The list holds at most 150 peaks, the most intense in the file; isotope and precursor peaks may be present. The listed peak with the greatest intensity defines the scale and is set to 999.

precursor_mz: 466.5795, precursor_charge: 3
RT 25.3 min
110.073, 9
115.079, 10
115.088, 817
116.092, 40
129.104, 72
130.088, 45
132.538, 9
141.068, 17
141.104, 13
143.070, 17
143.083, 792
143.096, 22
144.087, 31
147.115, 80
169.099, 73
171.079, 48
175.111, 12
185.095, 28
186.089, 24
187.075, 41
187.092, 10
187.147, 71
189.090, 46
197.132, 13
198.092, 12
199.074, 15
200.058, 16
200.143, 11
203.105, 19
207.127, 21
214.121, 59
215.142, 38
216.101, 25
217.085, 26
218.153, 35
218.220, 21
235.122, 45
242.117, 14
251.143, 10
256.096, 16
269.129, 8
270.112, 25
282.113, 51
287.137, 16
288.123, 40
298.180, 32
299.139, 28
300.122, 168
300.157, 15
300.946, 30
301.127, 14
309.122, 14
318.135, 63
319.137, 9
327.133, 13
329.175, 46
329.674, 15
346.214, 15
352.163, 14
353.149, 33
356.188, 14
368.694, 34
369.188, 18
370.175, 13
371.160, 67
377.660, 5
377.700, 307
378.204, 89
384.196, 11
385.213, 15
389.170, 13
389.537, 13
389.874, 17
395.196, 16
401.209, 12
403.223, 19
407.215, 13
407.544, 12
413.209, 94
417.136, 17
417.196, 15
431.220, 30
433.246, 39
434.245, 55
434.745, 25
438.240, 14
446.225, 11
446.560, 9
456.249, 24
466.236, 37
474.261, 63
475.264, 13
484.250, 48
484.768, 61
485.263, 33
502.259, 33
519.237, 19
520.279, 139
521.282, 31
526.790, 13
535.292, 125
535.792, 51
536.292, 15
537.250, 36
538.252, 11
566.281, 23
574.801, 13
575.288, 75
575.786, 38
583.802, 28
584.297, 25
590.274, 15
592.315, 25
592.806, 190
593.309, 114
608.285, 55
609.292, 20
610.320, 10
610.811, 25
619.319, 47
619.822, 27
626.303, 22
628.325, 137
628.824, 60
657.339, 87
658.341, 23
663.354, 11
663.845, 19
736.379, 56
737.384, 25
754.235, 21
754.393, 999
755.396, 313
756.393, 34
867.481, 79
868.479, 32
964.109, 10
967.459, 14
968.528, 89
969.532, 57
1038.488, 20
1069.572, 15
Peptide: AAAN(+0.98)TTLPHSSGAAK 99%
Modified residues: deamidation on N4 | Calculated mass: 1396.6947 Da | Error: +15.7 ppm | Bonds covered: 13 of 14 | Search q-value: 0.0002 | Stretches of unproven order: G12-A13
Fragment ions: imm. H (110.073); a2+ (115.088); a2+ 13C (116.092); y1-H2O+ (129.104); y1-NH3+ (130.088); b2+ (143.083); b2+ 13C (144.087); y1+ (147.115); int(TT-CO) (175.111); int(TT-H2O) (185.095); int(AN(+0.98)) (187.075); int(TL-CO) (187.147); int(N(+0.98)T-CO) (189.090); int(TL-H2O) (197.132); int(N(+0.98)T-H2O) (199.074); y2-H2O+ (200.143); int(TT) (203.105); int(PH-CO) (207.127); b3+ (214.121); int(TL) (215.142); int(SGA) (216.101); int(N(+0.98)T) (217.085); y2+ (218.153); int(PH) (235.122); int(AN(+0.98)T-H2O) (270.112); int(SGAA) (287.137); int(AN(+0.98)T) (288.123); int(N(+0.98)TT-H2O) (300.122); int(N(+0.98)TT-H2O) 13C (301.127); int(N(+0.98)TT) (318.135); int(N(+0.98)TT) 13C (319.137); y7++ (329.175); y7++ 13C (329.674); y4+ (346.214); y8-H2O++ (368.694); y8-NH3++ (369.188); y8++ (377.700); y8++ 13C (378.204); int(AN(+0.98)TT) (389.170); int(N(+0.98)TTL) (431.220); y5+ (433.246); y9++ (434.245); y9++ 13C (434.745); y10++ (484.768); y6+ (520.279); y6+ 13C (521.282); y11++ (535.292); y11++ 13C (535.792); y11++ 13C2 (536.292); int(PHSSGA) (537.250); int(PHSSGA) 13C (538.252); y12-H2O++ (583.802); y12++ (592.806); y12++ 13C (593.309); y13-H2O++ (619.319); y13-H2O++ 13C (619.822); y13++ (628.325); y13++ 13C (628.824); y7+ (657.339); y7+ 13C (658.341); y14++ (663.845); y8-H2O+ (736.379); y8-H2O+ 13C (737.384); y8+ (754.393); y8+ 13C (755.396); y8+ 13C2 (756.393); y9+ (867.481); y9+ 13C (868.479); y10+ (968.528); y10+ 13C (969.532); y11+ (1069.572)

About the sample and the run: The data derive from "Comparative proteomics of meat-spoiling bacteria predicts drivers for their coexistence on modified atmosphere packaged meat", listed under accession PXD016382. Sample conditions: material: bacterial cells; medium: meat simulation medium; time: exponential growth phase. The proteins underwent trypsin digestion. The instrument was Q Exactive HF-X, and the fragmentation method was HCD.